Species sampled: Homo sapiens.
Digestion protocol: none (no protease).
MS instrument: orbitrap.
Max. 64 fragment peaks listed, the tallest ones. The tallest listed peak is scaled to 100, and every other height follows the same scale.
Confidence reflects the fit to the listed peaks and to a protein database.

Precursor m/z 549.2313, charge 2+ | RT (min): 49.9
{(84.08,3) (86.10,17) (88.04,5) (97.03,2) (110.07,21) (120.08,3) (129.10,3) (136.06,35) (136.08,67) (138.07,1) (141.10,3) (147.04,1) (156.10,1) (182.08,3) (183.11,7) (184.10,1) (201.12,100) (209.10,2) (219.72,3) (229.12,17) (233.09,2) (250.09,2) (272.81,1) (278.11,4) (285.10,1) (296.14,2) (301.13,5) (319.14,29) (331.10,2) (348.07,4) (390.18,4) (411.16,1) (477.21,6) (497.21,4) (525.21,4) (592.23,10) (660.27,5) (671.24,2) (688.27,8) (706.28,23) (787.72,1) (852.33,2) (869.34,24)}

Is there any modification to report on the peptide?
No reportable modification.

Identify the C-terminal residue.
Tyrosine, Y.

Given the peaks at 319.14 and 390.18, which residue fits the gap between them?
The spacing comes out at 71.04. That corresponds to alanine (A), residue mass 71.04.

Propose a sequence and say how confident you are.
DLYNDSAHY (near certain, 99%)

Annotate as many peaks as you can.
| m/z | ion |
|---|---|
| 201.12 | a2 |
| 136.08 | imm Y |
| 319.14 | y2 |
| 869.34 | y7 |
| 706.28 | y6 |
| 110.07 | imm H |
| 86.10 | imm L/I |
| 229.12 | b2 |
| 592.23 | y5 |
| 688.27 | y6-H2O |
| 477.21 | y4 |
| 88.04 | a1 |
| 301.13 | y2-H2O |
| 278.11 | int YN |
| 390.18 | y3 |
| 182.08 | y1 |
| 209.10 | int AH |
| 852.33 | y7-NH3 |
| 296.14 | int SAH |
| 411.16 | int DSAH |